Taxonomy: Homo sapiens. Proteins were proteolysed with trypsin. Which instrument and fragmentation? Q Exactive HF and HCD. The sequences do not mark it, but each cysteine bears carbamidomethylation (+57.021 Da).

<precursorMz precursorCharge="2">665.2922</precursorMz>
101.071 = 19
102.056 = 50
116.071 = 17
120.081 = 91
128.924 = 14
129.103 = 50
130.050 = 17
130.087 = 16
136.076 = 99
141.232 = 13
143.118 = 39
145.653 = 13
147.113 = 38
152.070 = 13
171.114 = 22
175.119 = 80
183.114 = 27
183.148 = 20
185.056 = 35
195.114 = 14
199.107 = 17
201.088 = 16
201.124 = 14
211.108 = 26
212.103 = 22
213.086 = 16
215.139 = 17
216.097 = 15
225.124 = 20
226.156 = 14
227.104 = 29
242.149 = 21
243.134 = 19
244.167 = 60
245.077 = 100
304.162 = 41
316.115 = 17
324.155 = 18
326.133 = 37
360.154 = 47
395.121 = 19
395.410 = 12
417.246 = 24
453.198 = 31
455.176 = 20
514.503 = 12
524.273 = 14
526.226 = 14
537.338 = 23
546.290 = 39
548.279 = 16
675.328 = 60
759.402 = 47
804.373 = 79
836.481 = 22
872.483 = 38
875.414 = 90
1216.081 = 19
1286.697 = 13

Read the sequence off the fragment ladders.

Precursor record: m/z 665.2922 | charge 2+ | neutral mass 1328.570 Da.

Take water plus a proton (19.018) as the start and read the y series from the C-terminus:
y1 175.119: +156.101 = R
y2 304.162: +129.043 = E
y3 417.246: +113.084 = L/I
y4 546.290: +129.044 = E
y5 675.328: +129.038 = E
y6 804.373: +129.045 = E
y7 875.414: +71.041 = A
MH+ minus the last y ion: 454.16 = a gap (residues unknown)

The b-ion series, read from the N-terminus, with a start of 1.007 (one proton):
b? 211.108: +210.101 = a gap (residues unknown)
b? 326.133: +115.025 = D
b? 455.176: +129.043 = E

Result: <210.101>DEAEEELER, incomplete where a mass is shown. Mass does not tell L from I, so L stands for either.

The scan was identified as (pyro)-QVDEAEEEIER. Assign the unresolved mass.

210.101: (pyro)-QV, 210.100 by calculation
Whole peptide: calculated 1328.573 Da, measured 1328.570.

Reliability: secure
Peak annotations:
- Q immonium, 101.071
- E immonium, 102.056
- y1, 175.119
- a2, 183.114
- b2, 211.108
- y2, 304.162
- int. DEA, 316.115
- b3, 326.133
- y3, 417.246
- b4, 455.176
- y4, 546.290
- y5, 675.328
- y6, 804.373
- y7, 875.414